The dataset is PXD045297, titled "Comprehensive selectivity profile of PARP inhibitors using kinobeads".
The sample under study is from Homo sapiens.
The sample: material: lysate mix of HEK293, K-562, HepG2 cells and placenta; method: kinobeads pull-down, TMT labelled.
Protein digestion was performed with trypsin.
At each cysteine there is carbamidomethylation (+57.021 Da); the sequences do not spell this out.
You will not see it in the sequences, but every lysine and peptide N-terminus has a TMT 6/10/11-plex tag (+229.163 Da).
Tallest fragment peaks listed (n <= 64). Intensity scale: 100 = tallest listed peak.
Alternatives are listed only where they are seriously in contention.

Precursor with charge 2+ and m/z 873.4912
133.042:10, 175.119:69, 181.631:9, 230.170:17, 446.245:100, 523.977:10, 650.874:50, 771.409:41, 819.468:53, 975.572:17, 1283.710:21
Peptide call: TDPLDRPTFSVLR [probable]
Mods: only the fixed ones | Calculated mass: 1744.9675 Da | Share of listed intensity explained: 93% | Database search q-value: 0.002 | Source protein: Tyrosine-protein kinase Mer (MERTK, Q12866)
Ion assignments:
175.119,y1
230.170,intact tag
446.245,b2
650.874,y11++
771.409,b5
819.468,y7
975.572,y8
1283.710,y11-NH3